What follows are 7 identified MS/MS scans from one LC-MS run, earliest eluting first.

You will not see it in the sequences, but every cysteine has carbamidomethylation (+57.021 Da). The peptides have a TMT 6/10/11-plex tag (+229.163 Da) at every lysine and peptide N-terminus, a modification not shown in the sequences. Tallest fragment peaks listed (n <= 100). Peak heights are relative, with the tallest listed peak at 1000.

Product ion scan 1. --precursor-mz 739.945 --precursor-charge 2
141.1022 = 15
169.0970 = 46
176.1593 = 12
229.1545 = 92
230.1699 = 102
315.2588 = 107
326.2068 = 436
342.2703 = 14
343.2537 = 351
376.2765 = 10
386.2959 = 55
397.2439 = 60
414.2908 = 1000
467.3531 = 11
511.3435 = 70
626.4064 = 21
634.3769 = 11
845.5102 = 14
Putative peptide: LGAYPCVLK (confidence 0.90)
PTMs: only the fixed ones
Share of listed intensity explained: 25%
Annotation:
343.2537 → b1
315.2588 → a1
230.1699 → whole tag
845.5102 → y5
634.3769 → b4
376.2765 → y1

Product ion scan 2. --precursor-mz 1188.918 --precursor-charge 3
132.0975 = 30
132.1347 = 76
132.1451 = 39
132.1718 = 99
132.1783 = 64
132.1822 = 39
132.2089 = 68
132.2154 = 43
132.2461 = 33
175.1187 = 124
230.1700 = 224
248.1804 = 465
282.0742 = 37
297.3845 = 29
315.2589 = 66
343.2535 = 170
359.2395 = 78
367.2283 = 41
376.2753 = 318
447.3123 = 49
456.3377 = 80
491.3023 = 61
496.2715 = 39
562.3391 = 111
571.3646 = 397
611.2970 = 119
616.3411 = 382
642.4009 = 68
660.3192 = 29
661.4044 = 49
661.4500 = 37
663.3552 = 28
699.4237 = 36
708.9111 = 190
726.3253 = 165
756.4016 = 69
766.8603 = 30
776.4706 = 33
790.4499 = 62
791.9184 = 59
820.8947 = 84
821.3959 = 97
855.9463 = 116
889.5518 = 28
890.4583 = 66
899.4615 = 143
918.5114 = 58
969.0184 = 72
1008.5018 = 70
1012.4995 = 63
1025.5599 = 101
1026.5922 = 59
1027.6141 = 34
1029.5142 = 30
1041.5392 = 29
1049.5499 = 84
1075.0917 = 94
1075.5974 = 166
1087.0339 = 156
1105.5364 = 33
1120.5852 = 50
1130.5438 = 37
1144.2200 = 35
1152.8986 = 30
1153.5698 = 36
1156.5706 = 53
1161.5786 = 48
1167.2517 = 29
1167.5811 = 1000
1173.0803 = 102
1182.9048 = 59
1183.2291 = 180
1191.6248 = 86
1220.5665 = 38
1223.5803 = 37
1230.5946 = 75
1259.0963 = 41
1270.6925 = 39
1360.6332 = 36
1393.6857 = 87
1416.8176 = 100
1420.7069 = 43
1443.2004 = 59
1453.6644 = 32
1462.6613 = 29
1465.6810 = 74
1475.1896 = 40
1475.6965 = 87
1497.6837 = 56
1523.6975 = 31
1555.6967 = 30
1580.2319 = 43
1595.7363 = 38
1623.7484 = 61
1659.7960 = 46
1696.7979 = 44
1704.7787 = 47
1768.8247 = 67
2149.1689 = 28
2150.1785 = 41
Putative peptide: LLDAGM(ox)GSDDVTELYVPSCQRPSPDQEALR (confidence 0.90)
PTMs: oxidation on M6
Share of listed intensity explained: 44%
Annotation:
1167.5811 → p-CH4SO+++
571.3646 → b3
616.3411 → y5
230.1700 → whole tag
1183.2291 → p-NH3+++
343.2535 → b1
175.1187 → y1
1173.0803 → y20++
821.3959 → y14++ 13C
1475.6965 → b25++ 13C
820.8947 → y14++
456.3377 → b2
359.2395 → y3
1230.5946 → y21++
1465.6810 → y27-CH4SO++
1008.5018 → y17++
642.4009 → b4
315.2589 → a1
1012.4995 → y9
1623.7484 → y14-NH3
1182.9048 → p-H2O+++
1497.6837 → y27++
1156.5706 → b10-CH4SO
1475.1896 → b25++
1220.5665 → b10
699.4237 → b5
1360.6332 → b23-NH3++
1105.5364 → b9
1041.5392 → b9-CH4SO

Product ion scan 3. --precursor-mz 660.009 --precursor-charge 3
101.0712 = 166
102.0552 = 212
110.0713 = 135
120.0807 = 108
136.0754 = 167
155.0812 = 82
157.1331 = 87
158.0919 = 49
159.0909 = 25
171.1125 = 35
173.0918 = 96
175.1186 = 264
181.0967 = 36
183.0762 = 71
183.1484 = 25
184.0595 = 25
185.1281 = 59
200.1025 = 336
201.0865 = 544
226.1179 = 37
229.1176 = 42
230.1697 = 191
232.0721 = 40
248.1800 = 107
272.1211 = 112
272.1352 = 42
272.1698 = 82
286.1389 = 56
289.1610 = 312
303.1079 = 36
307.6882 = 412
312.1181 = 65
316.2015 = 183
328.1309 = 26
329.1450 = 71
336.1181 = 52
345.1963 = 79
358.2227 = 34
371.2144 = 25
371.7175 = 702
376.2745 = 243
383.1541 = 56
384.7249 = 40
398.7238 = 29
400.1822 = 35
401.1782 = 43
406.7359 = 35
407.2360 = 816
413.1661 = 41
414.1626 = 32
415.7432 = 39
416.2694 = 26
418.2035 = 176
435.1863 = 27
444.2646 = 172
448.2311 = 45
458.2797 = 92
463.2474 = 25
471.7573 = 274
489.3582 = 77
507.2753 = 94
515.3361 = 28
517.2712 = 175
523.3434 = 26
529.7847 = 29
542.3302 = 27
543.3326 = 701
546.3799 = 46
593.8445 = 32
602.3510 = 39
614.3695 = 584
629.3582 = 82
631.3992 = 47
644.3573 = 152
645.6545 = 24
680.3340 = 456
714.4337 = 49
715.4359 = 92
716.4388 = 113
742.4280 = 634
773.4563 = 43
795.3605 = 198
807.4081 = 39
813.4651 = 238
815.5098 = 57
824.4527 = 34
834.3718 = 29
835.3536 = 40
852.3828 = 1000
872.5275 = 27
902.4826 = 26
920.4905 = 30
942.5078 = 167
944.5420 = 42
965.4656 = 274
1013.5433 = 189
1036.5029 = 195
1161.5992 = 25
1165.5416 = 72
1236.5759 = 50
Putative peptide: DVVAQAEALGDYVENR (confidence 0.99)
PTMs: only the fixed ones
Share of listed intensity explained: 63%
Annotation:
852.3828 → y7
543.3326 → b3
742.4280 → b5
614.3695 → b4
201.0865 → int. AE
680.3340 → y5
200.1025 → int. AQ
289.1610 → y2
965.4656 → y8
175.1186 → y1
813.4651 → b6
102.0552 → E immonium
795.3605 → y6
1036.5029 → y9
230.1697 → whole tag
1013.5433 → b8
418.2035 → y3
517.2712 → y4
444.2646 → b2
136.0754 → Y immonium
942.5078 → b7
101.0712 → Q immonium
272.1211 → int. AEA
173.0918 → int. AE-CO
157.1331 → int. AL-CO
345.1963 → b1
1165.5416 → y10
183.0762 → int. AE-H2O
329.1450 → int. QAE
185.1281 → int. AL
286.1389 → int. LGD
336.1181 → int. GDY
1236.5759 → y11
158.0919 → y1-NH3
714.4337 → a5
401.1782 → y3-NH3
229.1176 → int. VE
272.1352 → y2-NH3
835.3536 → y7-NH3
171.1125 → int. VA
400.1822 → int. AQAE
834.3718 → y7-H2O
515.3361 → a3
435.1863 → int. GDYV
416.2694 → a2

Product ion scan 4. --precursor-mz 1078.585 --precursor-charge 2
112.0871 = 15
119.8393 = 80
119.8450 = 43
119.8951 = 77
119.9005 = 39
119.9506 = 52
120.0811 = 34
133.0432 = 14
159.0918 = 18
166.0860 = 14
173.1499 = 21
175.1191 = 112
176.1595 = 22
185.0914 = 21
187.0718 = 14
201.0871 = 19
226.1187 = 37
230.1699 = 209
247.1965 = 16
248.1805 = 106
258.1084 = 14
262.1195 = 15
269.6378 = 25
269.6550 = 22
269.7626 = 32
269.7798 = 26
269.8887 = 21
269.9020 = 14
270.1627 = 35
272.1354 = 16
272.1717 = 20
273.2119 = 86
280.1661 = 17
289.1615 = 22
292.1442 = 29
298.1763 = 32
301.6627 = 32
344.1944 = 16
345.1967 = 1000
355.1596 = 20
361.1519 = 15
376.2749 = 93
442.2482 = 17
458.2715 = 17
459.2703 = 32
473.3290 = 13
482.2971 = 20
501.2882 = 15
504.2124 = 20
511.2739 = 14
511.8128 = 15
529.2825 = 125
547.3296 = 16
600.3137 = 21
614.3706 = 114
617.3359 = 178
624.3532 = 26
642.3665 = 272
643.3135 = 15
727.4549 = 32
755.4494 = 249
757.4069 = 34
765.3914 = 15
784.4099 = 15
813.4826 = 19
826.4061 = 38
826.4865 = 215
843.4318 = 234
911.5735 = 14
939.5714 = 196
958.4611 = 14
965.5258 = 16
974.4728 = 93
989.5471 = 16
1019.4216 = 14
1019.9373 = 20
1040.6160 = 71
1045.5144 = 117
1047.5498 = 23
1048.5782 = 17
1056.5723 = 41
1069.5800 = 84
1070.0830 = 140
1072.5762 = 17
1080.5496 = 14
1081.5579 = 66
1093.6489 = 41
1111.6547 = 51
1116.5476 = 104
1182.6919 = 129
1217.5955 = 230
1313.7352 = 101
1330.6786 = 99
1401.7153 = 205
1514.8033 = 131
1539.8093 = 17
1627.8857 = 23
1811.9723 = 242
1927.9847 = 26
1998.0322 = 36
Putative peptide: DPSIIAITAAMPEGTGLNR (confidence 0.99)
PTMs: only the fixed ones
Share of listed intensity explained: 76%
Annotation:
345.1967 → b1
642.3665 → b4
755.4494 → b5
1811.9723 → y18
843.4318 → y8
1217.5955 → y12
826.4865 → b6
230.1699 → whole tag
1401.7153 → y14
939.5714 → b7
617.3359 → y6
1070.0830 → p-H2O++ 13C
1514.8033 → y15
1182.6919 → b10
529.2825 → b3
1045.5144 → y10
614.3706 → a4
175.1191 → y1
1116.5476 → y11
1313.7352 → b11
1330.6786 → y13
974.4728 → y9
1069.5800 → p-H2O++
1040.6160 → b8
1111.6547 → b9
1093.6489 → b9-H2O
826.4061 → y8-NH3
727.4549 → a5
298.1763 → int. PSI
459.2703 → y4
624.3532 → b4-H2O
1627.8857 → y16
289.1615 → y2
185.0914 → int. PS
600.3137 → y6-NH3
482.2971 → int. PSIIA
280.1661 → int. PSI-H2O
442.2482 → b2
272.1354 → y2-NH3
112.0871 → R-NH3 immonium
501.2882 → a3
911.5735 → a7
511.2739 → b3-H2O
187.0718 → int. EG

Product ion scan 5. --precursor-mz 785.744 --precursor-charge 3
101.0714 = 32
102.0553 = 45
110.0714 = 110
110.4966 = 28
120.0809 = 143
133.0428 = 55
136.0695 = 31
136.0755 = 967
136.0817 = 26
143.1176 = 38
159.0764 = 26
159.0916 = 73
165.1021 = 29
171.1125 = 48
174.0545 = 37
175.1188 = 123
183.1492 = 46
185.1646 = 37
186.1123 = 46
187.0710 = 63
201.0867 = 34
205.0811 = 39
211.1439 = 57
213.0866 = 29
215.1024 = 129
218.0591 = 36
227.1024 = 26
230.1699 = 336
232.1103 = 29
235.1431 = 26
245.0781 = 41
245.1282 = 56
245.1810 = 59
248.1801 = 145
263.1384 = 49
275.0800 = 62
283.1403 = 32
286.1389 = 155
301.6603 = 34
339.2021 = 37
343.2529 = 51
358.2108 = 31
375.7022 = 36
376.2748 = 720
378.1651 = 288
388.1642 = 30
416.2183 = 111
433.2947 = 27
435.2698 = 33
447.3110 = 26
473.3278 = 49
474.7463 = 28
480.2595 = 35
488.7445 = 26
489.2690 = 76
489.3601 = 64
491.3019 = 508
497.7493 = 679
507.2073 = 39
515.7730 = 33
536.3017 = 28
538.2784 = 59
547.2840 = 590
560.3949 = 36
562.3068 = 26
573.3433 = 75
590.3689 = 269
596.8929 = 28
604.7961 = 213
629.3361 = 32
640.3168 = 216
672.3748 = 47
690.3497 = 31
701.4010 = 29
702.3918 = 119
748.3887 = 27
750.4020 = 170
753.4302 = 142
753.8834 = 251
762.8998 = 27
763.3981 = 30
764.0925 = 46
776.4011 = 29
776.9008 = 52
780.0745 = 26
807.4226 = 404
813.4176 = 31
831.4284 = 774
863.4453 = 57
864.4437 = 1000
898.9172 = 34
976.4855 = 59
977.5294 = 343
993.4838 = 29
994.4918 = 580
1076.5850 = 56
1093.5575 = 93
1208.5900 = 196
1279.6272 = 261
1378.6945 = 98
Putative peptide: ITEEEYVDAVLGGCVDK (confidence 0.99)
PTMs: only the fixed ones
Share of listed intensity explained: 65%
Annotation:
864.4437 → y6
136.0755 → Y immonium
831.4284 → b5
376.2748 → y1
994.4918 → b6
491.3019 → y2
807.4226 → y5
977.5294 → y7
230.1699 → whole tag
378.1651 → int. YVD
590.3689 → y3
1279.6272 → b9
1208.5900 → b8
750.4020 → y4
286.1389 → int. VDA
215.1024 → int. VD
702.3918 → b4
1378.6945 → b10
1093.5575 → b7
489.2690 → y7++
573.3433 → b3
187.0710 → int. DA
275.0800 → int. GGC
976.4855 → b6-H2O
1076.5850 → y8
133.0428 → C(cam) immonium
343.2529 → b1
263.1384 → int. YV
171.1125 → int. AV
102.0553 → E immonium
507.2073 → int. EYVD
143.1176 → int. AV-CO
218.0591 → int. GC
375.7022 → y4++
480.2595 → y7-H2O++
813.4176 → b5-H2O
388.1642 → int. LGGC
763.3981 → y12++ 13C
762.8998 → y12++
780.0745 → p-NH3+++
159.0764 → int. DA-CO
235.1431 → int. YV-CO

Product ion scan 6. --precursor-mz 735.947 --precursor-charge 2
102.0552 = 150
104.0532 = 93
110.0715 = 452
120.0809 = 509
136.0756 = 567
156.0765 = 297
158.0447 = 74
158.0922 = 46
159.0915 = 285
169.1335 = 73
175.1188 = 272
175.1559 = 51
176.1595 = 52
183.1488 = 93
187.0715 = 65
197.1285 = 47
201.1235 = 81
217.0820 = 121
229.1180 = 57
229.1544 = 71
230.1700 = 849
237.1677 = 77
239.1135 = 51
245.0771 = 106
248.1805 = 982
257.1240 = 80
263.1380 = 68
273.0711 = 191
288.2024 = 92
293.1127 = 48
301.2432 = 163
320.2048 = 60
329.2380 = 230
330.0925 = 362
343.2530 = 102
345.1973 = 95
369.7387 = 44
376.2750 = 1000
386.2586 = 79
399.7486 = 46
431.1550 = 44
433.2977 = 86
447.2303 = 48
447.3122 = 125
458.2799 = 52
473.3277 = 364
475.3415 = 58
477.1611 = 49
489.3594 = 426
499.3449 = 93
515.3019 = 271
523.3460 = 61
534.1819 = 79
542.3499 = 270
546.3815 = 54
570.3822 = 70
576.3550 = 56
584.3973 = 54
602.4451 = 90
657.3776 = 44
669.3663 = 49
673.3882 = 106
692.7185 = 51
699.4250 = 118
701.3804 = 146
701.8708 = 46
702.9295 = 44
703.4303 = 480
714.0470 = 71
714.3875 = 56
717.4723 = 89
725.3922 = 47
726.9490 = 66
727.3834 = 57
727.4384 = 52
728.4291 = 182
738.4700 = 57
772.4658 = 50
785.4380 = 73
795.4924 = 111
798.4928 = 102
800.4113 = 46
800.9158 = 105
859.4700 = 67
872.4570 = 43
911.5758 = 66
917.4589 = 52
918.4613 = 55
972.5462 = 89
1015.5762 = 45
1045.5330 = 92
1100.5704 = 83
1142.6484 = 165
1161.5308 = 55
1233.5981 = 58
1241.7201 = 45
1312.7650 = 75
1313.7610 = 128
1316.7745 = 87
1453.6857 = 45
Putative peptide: VGLAEVILSNAR (confidence 0.90)
PTMs: only the fixed ones
Share of listed intensity explained: 19%
Annotation:
230.1700 → whole tag
175.1188 → y1
329.2380 → b1
1142.6484 → y11
301.2432 → a1
102.0552 → E immonium
699.4250 → b5
798.4928 → b6
499.3449 → b3
972.5462 → y9
386.2586 → b2
570.3822 → b4
911.5758 → b7
727.4384 → p-NH3++
772.4658 → y7
447.2303 → y4
158.0922 → y1-NH3

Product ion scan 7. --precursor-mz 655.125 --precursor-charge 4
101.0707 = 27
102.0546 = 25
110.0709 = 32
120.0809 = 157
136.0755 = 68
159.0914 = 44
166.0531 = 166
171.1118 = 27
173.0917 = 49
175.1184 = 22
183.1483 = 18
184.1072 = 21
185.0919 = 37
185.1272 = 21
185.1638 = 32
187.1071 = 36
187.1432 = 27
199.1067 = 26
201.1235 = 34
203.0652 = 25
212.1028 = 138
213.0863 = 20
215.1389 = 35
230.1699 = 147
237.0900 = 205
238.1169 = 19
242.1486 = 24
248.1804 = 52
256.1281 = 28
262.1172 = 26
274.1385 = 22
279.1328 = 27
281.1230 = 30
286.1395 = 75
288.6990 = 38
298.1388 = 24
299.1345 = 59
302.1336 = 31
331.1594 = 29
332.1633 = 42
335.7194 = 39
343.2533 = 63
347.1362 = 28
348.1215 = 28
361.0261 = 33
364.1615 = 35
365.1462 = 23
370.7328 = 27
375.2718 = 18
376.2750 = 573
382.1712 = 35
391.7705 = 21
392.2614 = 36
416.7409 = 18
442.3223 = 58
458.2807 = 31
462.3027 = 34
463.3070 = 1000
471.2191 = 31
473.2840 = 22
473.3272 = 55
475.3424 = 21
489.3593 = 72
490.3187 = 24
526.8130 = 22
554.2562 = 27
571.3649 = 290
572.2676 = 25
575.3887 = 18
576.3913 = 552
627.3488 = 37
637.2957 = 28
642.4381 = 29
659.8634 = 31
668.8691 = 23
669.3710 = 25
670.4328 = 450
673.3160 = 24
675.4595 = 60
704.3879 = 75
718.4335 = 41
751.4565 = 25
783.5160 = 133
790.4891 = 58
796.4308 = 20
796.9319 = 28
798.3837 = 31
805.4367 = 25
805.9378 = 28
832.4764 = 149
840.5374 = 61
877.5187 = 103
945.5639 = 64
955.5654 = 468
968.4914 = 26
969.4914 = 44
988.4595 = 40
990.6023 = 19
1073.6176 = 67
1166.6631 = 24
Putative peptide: IVEVLGDPNSTATTISDVISK (confidence 0.99)
PTMs: only the fixed ones
Share of listed intensity explained: 65%
Annotation:
463.3070 → y2
376.2750 → y1
576.3913 → y3
955.5654 → b7
670.4328 → b4
571.3649 → b3
230.1699 → whole tag
212.1028 → int. PN
783.5160 → b5
877.5187 → y6
286.1395 → int. LGD
343.2533 → b1
840.5374 → b6
675.4595 → y4
299.1345 → int. PNS
790.4891 → y5
442.3223 → b2
173.0917 → int. TA
288.6990 → y3++
185.0919 → int. DP-CO
215.1389 → int. TI
201.1235 → int. IS
302.1336 → int. SDV
471.2191 → int. PNSTA
281.1230 → int. PNS-H2O
642.4381 → a4
256.1281 → int. TAT-H2O
171.1118 → int. LG
187.1432 → int. TI-CO
572.2676 → int. PNSTAT
102.0546 → E immonium
203.0652 → int. SD
1166.6631 → b9
274.1385 → int. TAT
184.1072 → int. PN-CO
213.0863 → int. DP
990.6023 → y7

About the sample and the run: Taxon: Oceanidesulfovibrio marinus. Experimental condition: run type: fraction series; strain: CS1; material: cells. Enzymatic digestion was performed using trypsin. Measured on Q Exactive Plus (HCD).